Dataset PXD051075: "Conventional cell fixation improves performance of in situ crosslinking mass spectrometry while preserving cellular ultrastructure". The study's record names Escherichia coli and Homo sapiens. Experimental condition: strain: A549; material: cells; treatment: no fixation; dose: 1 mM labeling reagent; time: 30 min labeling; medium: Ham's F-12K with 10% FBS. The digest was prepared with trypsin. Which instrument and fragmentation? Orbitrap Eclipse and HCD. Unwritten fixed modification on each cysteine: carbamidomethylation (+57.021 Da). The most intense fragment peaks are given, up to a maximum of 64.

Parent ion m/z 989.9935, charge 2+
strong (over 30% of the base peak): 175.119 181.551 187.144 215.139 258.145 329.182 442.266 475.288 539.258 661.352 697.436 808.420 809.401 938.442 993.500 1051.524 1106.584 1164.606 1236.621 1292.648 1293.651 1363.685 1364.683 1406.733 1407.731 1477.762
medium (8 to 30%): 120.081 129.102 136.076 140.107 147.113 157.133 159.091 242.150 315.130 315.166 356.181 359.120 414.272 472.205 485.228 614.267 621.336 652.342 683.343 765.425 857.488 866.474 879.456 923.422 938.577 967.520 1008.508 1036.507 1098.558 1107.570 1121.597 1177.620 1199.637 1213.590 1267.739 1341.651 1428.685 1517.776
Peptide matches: {"TLNDELEIIEGMK[+56.0262]FDR": "90%"}
Chemical formula: C86H139N21O30S | Calculated mass: 1977.9717 Da | Precursor mass error: +0.4 ppm | Intensity explained: 38% | Backbone bonds with an ion: 10 of 15 | Source protein: 60 kDa heat shock protein, mitochondrial (HSPD1, P10809) | Location: 206-221 | Neutral mass: 1977.972 Da
Peak annotations: y8+ 1051.524; y10+ 1293.651; y9+ 1164.606; b3+ 329.182; y6+ 809.401; y7+ 938.442; y1+ 175.119; a2+ 187.144; b2+ 215.139; y11+ iso1 1407.731; y11+ 1406.733; Imm-F 120.081; int(NDE) 359.120; y12-H2O+ 1517.776; int(LNDE) 472.205; y4+ 621.336